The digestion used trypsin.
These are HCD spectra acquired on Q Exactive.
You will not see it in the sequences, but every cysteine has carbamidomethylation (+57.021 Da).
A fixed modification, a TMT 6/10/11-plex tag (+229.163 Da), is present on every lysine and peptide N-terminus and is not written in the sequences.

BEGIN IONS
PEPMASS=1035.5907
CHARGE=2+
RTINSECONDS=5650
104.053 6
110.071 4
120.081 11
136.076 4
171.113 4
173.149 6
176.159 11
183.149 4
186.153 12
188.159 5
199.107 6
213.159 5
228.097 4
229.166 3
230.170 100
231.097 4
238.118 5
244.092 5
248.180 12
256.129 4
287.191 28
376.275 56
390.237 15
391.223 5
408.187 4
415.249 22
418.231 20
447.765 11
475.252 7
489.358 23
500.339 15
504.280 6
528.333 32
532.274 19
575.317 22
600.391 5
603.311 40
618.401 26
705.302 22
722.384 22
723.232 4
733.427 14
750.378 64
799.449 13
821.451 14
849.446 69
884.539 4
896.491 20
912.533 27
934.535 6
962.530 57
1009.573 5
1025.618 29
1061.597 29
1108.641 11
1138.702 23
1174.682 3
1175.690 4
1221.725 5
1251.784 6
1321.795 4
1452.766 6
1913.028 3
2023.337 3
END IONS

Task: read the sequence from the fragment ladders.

Converting the precursor at m/z 1035.5907 (2+) to neutral mass gives 2069.167 Da.

y ladder (C-terminus first), start = water + proton (19.018):
y1 376.275: +357.257 = K(+229.16)
y2 489.358: +113.083 = L/I
y3 618.401: +129.043 = E
y4 733.427: +115.026 = D
y5 896.491: +163.064 = Y
y6 1009.573: +113.082 = L/I
y7 1108.641: +99.068 = V
y8 1221.725: +113.084 = L/I
Step from the last y ion to MH+: 848.45 = an unresolved gap

b series, read from the N-terminus, starting from a proton (1.007):
b1 287.191: +286.184 = G with the terminal +229.16
b2 418.231: +131.040 = M
b3 475.252: +57.021 = G
b4 532.274: +57.022 = G
b5 603.311: +71.037 = A
b6 750.378: +147.067 = F
b7 849.446: +99.068 = V
b8 962.530: +113.084 = L/I
b9 1061.597: +99.067 = V
b10 1174.682: +113.085 = L/I
b12 1452.766: +278.084 = perhaps D + Y, or M + M(+15.99) (order unknown)
Gap between the last b ion and the whole peptide (MH+, less water): 599.40 = an unresolved gap

matched_peptide = GMGGAFVLVLYDEIK; calculated_mass = 2069.164 Da. The mass differences alone cannot distinguish L from I.

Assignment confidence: confident, 99%
Annotation: 104.053 imm M, 120.081 imm F, 136.076 imm Y, 213.159 internal VL, 230.170 cleaved tag, 287.191 b1, 376.275 y1, 390.237 a2, 418.231 b2, 475.252 b3, 489.358 y2, 504.280 a4, 532.274 b4, 575.317 a5, 600.391 y3-H2O, 603.311 b5, 618.401 y3, 722.384 a6, 733.427 y4, 750.378 b6, 821.451 a7, 849.446 b7, 896.491 y5, 934.535 a8, 962.530 b8, 1009.573 y6, 1061.597 b9, 1108.641 y7, 1174.682 b10, 1175.690 b10 M+1, 1221.725 y8, 1452.766 b12